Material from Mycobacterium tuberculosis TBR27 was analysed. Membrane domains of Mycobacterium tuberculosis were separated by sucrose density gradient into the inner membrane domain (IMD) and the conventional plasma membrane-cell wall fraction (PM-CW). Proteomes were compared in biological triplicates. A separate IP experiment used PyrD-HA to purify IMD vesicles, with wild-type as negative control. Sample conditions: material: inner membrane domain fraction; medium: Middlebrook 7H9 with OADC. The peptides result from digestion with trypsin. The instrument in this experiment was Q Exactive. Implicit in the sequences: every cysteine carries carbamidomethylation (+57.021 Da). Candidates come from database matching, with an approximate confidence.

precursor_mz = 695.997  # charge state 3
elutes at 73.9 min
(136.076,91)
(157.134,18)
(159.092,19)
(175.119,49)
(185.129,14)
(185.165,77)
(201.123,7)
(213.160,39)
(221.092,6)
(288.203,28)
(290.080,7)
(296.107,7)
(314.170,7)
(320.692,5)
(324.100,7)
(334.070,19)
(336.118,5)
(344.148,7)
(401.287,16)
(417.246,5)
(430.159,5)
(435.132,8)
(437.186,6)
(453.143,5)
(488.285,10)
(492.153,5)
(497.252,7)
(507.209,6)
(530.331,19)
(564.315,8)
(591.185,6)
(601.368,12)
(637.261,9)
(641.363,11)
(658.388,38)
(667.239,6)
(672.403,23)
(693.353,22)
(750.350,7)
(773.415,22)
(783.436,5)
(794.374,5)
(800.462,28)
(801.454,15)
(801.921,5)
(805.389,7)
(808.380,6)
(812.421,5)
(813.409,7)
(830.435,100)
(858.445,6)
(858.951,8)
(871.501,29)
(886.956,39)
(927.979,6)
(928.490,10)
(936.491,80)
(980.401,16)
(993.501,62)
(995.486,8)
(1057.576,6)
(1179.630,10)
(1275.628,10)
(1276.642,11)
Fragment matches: 175.119 [y1 +R], 288.203 [y2 +L], 401.287 [y3 +I], 530.331 [y4 +E], 658.388 [y5 +Q], 773.415 [y6 +D], 830.435 [y7 +G], 993.501 [y8 +Y], 497.252 [y8++], 185.129 [b2 +AL], 314.170 [b3 +E], 637.261 [b5 +CY], 750.350 [b6 +L], 980.401 [b8 +DD], 641.363 [y5-NH3], 320.692 [y5-H2O++], 812.421 [y7-H2O], 813.409 [y7-NH3], 157.134 [a2], 221.092 [YG internal], 290.080 [EC internal], 296.107 [CY-CO internal], 324.100 [CY internal], 336.118 [YGD internal], 344.148 [LDD internal], 430.159 [GDQE internal], 435.132 [ECY-H2O internal], 437.186 [CYL internal], 453.143 [ECY internal], 507.209 [YLDD internal], 136.076 [immonium Y]
Leading candidate: ALECYLDDIYGDQEILR
How sure: 99%
Theoretical neutral mass: 2084.9725 Da | Explained intensity: 52% | Bonds covered: 13 of 16 | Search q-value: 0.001 | Source protein: Uncharacterized protein Rv2411c (Rv2411c, P9WLA9) | Location: 121-137 | Taxon: Mycobacterium tuberculosis